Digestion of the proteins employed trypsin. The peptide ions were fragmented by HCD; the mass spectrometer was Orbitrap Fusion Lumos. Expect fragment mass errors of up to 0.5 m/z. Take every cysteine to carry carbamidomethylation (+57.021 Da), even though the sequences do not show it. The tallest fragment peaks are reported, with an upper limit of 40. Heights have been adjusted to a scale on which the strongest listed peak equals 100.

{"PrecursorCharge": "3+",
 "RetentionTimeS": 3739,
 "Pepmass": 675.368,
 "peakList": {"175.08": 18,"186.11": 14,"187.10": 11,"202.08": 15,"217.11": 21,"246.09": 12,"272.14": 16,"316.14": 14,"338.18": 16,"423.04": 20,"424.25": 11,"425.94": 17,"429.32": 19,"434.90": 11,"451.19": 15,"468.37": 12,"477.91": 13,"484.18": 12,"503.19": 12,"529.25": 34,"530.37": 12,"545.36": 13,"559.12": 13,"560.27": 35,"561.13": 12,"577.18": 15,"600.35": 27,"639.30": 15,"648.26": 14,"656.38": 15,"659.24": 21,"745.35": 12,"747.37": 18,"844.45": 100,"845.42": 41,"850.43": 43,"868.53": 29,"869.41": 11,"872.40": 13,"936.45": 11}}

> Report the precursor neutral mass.
The neutral mass is 2023.082 Da, from (m/z − 1.00728) × 3.

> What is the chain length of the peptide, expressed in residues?
Peptide length = 20 residues.

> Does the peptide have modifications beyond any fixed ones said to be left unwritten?
The answer is no.

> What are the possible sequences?
LSHISTAGTLAQPFAASVPR
Certainty: high
Close rivals: nothing close

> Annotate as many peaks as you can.
175.08 (y1), 186.11 (y3²⁺), 272.14 (y2), 338.18 (b3), 434.90 (b9²⁺), 451.19 (b4), 529.25 (y5), 530.37 (y5 13C), 600.35 (y6), 639.30 (b6 or b13²⁺), 747.37 (y7), 844.45 (y8), 845.42 (y8 13C), 850.43 (b9-H2O)